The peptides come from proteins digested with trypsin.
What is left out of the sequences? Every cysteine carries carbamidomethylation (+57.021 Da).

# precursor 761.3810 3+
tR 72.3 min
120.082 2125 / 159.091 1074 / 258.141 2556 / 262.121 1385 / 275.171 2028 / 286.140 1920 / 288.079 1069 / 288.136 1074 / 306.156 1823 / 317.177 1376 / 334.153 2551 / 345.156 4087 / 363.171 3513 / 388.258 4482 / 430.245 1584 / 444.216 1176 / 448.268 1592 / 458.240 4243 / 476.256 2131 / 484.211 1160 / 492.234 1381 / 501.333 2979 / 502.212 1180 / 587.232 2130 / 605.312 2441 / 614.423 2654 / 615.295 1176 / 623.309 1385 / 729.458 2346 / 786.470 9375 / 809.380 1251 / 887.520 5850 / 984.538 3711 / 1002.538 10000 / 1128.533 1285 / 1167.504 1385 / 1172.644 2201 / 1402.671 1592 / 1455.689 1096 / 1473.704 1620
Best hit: GGFTIFWADDGLDTGDLLLQK
Conf.: high
Also possible: none close
Elemental formula: C105H156N24O33; Precursor mass error: -2.4 ppm; Measured neutral mass: 2281.121 Da; Residues the ladder does not order: G1-F3, Q20-K21
Peak labels: 275.171 y2 +QK, 388.258 y3 +L, 501.333 y4 +L, 614.423 y5 +L, 729.458 y6 +D, 786.470 y7 +G, 887.520 y8 +T, 1002.538 y9 +D, 1172.644 y11 +GL, 1402.671 y13 +DD, 1473.704 y14 +A, 262.121 b3 +GGF, 363.171 b4 +T, 476.256 b5 +I, 623.309 b6 +F, 809.380 b7 +W, 1167.504 b11, 258.141 y2-NH3, 984.538 y9-H2O, 1455.689 y14-H2O, 345.156 b4-H2O, 458.240 b5-H2O, 605.312 b6-H2O, 286.140 DGL internal, 288.079 DDG internal, 306.156 FW-CO internal, 334.153 FW internal, 120.082 imm. F, 159.091 imm. W